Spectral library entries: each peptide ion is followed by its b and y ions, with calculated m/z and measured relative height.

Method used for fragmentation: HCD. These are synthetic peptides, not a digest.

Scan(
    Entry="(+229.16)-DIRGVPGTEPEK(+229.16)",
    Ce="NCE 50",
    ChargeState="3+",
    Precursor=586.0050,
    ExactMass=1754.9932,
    mass_to_charge=np.array([253.163,301.689,307.695,336.206,345.197,376.276,385.740,434.266,445.245,458.281,462.777,505.318,513.301,577.822,602.371,614.382,671.404,706.409,731.414,770.472,832.461,889.483,986.536]),
    intensity=np.array([20,8,35,16,100,81,5,3,11,20,4,35,5,4,54,7,4,4,2,2,3,3,4]),
    ion=["y2++","y3++","b3++","b4++","b1","y1","b5++","b6++","y6++","b2","b7++","y2","b8++","b9++","y3","b3","b4","y11++","y4","b5","y5","y6","y7"]
)

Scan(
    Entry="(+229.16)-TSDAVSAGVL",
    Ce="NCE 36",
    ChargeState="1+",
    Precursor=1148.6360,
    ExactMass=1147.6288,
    mass_to_charge=np.array([231.170,331.218,418.250,533.277,604.314,703.382,790.414,861.452,918.473,1017.541]),
    intensity=np.array([3,15,8,100,57,33,21,9,25,4]),
    ion=["y2","b1","b2","b3","b4","b5","b6","b7","b8","b9"]
)

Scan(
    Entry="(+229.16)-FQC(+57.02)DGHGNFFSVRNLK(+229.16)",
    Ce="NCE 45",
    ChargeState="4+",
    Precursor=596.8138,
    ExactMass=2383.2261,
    mass_to_charge=np.array([376.276,377.239,380.256,429.790,473.306,487.721,489.360,505.297,516.232,516.626,546.840,573.253,603.403,620.374,646.788,665.328,677.396,705.906,759.504,774.436,780.355,802.947,837.376,940.475,945.604,1092.673,1410.806]),
    intensity=np.array([54,56,3,3,7,13,22,63,11,2,8,18,26,10,5,13,8,40,2,4,100,3,66,2,4,3,2]),
    ion=["y1","b1","y4++","y5++","y6++","b6++","y2","b2","b7++","y11+++","y7++","b8++","y3","y8++","b9++","b3","y9++","y10++","y4","y11++","b4","y12++","b5","y14++","y6","y7","y10"]
)

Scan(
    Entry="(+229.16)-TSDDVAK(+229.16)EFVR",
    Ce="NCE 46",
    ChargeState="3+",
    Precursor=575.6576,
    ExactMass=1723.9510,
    mass_to_charge=np.array([175.119,274.187,331.218,421.256,454.282,489.800,533.277,539.335,550.298,588.337,596.848,648.304,652.859,654.361,697.878,726.393,747.372,818.409,978.593,1077.662]),
    intensity=np.array([95,8,12,25,2,3,43,13,12,19,5,100,12,2,2,3,23,15,4,2]),
    ion=["y1","y2","b1","y3","y5++","y6++","b3","y7++","y4","b7++","y8++","b4","b8++","y9++","y10++","b9++","b5","b6","y6","y7"]
)